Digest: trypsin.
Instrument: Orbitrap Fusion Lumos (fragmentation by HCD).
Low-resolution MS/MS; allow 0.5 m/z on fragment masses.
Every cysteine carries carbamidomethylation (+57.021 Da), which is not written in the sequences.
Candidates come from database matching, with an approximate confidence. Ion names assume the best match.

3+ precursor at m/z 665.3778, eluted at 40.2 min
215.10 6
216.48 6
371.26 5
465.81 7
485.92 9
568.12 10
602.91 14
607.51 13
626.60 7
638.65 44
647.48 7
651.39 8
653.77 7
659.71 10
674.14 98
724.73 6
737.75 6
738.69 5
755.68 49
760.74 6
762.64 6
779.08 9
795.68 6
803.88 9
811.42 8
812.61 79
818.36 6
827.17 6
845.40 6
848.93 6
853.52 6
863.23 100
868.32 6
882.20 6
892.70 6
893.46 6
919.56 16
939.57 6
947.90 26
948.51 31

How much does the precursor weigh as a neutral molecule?
The neutral mass is 1993.112 Da, from (m/z − 1.00728) × 3.

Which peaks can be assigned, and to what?
mz,ion
371.26,b4
485.92,y9^2
602.91,y11^2
638.65,y12^2
659.71,parent-H2O^3
674.14,y13^2
755.68,y14^2
803.88,y15-H2O^2 or y15-NH3^2
812.61,y15^2
863.23,y16^2
919.56,y17^2
948.51,y18^2

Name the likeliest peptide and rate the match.
1) VGLTNYAAAYATGLLLARR (0.99)

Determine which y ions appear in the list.
y9, y11, y12, y13, y14, y15, y16, y17 and y18.

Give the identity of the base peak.
That's y16^2 at m/z 863.23, in other words the last 16 residues (TNYAAAYATGLLLARR), charge 2+.

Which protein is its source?
Large ribosomal subunit protein uL18 (rpl-5, P49405), residues 90 to 108.

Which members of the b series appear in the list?
b4.